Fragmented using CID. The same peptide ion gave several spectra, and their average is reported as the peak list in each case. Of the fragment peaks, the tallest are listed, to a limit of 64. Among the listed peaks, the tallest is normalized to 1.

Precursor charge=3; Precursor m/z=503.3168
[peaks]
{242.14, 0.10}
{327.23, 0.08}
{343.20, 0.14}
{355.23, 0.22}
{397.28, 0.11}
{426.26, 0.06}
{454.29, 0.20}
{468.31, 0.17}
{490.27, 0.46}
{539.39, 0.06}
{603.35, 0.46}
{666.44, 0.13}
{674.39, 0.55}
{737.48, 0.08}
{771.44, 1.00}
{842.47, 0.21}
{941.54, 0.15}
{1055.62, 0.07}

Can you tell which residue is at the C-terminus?
Arginine, written R.

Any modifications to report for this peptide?
No, nothing to report.

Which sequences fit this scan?
VAALVLVAPAIFAPR
Match confidence: very strong

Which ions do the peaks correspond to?
771.44 = y7, 674.39 = y6, 490.27 = y4, 603.35 = y5, 355.23 = b4, 842.47 = y8, 454.29 = b5, 941.54 = y9, 343.20 = y3, 666.44 = b7, 397.28 = ALVL internal, 242.14 = b3, 327.23 = a4, 737.48 = b8

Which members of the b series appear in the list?
b3, b4, b5, b7 and b8.

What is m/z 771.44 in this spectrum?
Peak at m/z 771.44, assigned y7: the last 7 residues (PAIFAPR), charge 1+.

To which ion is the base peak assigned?
Ion: y7. m/z: 771.44. Corresponds to the last 7 residues (PAIFAPR), charge 1+.

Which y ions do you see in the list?
y3, y4, y5, y6, y7, y8 and y9.